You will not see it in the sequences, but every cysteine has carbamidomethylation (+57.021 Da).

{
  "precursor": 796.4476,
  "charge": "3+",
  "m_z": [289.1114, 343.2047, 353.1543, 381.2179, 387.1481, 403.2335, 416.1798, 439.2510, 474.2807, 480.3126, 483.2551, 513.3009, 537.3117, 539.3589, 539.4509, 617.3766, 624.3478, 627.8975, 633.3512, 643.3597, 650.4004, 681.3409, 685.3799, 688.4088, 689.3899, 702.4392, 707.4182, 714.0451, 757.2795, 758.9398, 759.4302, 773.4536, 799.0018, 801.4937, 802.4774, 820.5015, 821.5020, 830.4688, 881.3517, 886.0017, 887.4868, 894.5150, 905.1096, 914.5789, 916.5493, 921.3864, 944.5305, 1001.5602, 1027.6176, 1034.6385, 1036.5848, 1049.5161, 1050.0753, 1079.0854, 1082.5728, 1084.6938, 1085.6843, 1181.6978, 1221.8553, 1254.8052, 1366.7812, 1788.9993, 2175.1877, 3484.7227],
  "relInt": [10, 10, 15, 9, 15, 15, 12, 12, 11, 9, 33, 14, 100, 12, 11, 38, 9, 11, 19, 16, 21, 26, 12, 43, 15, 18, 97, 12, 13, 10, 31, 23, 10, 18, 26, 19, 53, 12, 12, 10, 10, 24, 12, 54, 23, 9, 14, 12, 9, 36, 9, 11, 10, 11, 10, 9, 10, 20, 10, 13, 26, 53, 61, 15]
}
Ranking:
  IVSSNVGVDDFGLGILLASKQVR: 90%
Molecular formula: C106H179N29O33 | Theoretical neutral mass: 2386.3220 Da | Precursor mass error: -0.4 ppm | Share of listed intensity explained: 25% | Backbone bonds with an ion: 9 of 22 | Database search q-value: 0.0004
Marked peaks: 483.26: b5-H2O | 617.38: y5 | 627.90: y12++ | 688.41: y6 | 758.94: y14++ | 801.49: y7 | 886.00: y17-NH3++ | 894.52: y17++ | 914.58: y8 | 1079.09: y21-H2O++ | 1084.69: y10 | 1254.81: y12 | 2175.19: y21

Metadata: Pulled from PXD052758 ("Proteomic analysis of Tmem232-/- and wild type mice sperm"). Material from Mus musculus was analysed. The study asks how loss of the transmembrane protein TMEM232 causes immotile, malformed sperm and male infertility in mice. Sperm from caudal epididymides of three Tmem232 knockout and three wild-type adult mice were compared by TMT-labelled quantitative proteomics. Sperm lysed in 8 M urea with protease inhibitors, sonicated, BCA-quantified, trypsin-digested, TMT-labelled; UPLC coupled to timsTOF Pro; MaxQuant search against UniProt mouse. Experimental condition: material: sperm from caudal epididymis; time: 8 weeks old; multiplexed genotypes: Tmem232 knockout and wild type. Digest: trypsin. Acquired on timsTOF Pro. Peaks come from MaxQuant's processed lists, in which most multiply charged fragments are given as 1+.